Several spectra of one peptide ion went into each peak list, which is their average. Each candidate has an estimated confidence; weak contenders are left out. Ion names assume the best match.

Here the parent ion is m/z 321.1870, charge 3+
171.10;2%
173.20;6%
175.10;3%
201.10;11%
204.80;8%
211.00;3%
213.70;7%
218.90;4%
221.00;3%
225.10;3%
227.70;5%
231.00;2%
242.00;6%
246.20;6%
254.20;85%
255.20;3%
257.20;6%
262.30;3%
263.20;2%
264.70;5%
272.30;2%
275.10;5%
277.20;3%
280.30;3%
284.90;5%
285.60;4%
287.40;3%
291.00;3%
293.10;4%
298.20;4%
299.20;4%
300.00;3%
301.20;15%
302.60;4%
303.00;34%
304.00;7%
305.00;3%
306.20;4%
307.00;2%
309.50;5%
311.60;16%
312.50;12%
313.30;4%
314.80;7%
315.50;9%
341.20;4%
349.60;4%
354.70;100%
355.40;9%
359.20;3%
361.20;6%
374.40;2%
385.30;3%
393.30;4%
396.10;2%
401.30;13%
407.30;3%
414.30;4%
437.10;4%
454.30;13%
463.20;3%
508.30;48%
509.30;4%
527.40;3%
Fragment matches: y3 (361.20), y4 (508.30), y5 2+ (311.60), y6 2+ (354.70), b2 (254.20), b3 (341.20), b4 (454.30), b5 2+ (301.20), precursor-H2O 3+ (315.50), y4 M+1 (509.30)
First choice: RPSIFDVK, 90%
PTMs: none
Molecular formula: C44H72N12O12
Monoisotopic mass: 960.5393 Da
Explained intensity: 52%
Protein: AP-1 complex subunit beta-1 (apl2, O43079)

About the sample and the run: Origin (species): Schizosaccharomyces pombe. Fragmentation method: CID. Fragment tolerance: 0.5 m/z.